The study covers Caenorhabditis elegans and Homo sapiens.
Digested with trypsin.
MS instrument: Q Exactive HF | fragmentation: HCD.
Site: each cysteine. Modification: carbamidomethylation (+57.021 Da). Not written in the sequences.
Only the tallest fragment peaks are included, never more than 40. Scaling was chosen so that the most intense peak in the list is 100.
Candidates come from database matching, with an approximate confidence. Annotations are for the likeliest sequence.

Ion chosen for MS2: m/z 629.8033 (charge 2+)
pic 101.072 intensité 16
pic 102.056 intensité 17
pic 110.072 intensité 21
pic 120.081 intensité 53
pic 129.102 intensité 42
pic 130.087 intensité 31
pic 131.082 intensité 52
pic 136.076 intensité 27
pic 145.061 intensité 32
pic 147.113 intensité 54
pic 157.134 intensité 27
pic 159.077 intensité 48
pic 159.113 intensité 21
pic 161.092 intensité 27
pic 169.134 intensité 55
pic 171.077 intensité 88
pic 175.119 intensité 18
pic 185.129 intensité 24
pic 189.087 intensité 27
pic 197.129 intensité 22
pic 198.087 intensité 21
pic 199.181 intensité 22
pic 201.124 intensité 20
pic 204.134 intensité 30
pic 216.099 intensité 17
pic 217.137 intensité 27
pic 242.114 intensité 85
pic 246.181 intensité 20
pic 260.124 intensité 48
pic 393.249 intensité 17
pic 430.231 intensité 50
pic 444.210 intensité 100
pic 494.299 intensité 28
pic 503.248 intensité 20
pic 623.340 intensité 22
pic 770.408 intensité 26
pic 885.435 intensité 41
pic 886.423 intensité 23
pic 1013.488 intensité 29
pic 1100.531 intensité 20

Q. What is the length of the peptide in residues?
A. 12 residues.

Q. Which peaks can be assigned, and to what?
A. 147.113: y1+ +K | 246.181: y2+ +V | 393.249: y3+ +F | 494.299: y4+ +T | 623.340: y5+ +E | 770.408: y6+ +F | 885.435: y7+ +D | 1013.488: y9+ +GA | 1100.531: y10+ +S | 159.077: b2+ +AS | 129.102: y1-H2O+ | 130.087: y1-NH3+ | 131.082: a2+ | 198.087: internal SGA-H2O | 216.099: internal SGA | 102.056: Imm-E | 120.081: Imm-F

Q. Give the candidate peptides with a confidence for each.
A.
1. ASSGADFETFVK (99%)

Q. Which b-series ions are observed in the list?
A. b2.